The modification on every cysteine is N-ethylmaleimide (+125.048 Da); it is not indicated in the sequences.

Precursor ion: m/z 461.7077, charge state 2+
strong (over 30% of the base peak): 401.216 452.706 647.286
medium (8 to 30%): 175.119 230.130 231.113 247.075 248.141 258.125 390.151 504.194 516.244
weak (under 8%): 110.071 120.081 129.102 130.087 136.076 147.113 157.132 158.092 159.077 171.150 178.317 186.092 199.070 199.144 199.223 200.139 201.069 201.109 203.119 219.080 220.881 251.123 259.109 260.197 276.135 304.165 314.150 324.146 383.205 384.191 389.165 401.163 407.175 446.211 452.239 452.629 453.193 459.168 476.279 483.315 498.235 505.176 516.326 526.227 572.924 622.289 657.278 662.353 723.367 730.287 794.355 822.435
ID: QFMDPER
Probability: 99%
Chemical formula: C39H59N11O13S; Precursor mass error: -0.7 ppm; Share of listed intensity explained: 76%; Bond coverage: 6 of 6; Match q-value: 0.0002; Neutral mass: 921.401 Da; Order taken from the database: none
Annotation:
120.081 → imm F
158.092 → y1-NH3+
175.119 → y1+
219.080 → MD-CO internal
247.075 → MD internal
248.141 → a2+
258.125 → b2-H2O+
259.109 → b2-NH3+
276.135 → b2+
304.165 → y2+
324.146 → y5++
383.205 → y3-H2O+
384.191 → y3-NH3+
389.165 → b3-H2O+
390.151 → b3-NH3+
401.216 → y3+
407.175 → b3+
452.706 → p-H2O++
453.193 → p-NH3++
498.235 → y4-H2O+
504.194 → b4-H2O+
505.176 → b4-NH3+
516.244 → y4+
647.286 → y5+
730.287 → b6-H2O+
794.355 → y6+

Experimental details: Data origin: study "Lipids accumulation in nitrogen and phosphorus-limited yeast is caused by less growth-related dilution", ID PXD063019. The study covers Yarrowia lipolytica and Rhodotorula toruloides. The sample: strain: IFO0880; material: cells; method: label-free data-dependent acquisition, Orbitrap Fusion Lumos. The enzyme used for digestion was trypsin. MS/MS fragmentation: HCD.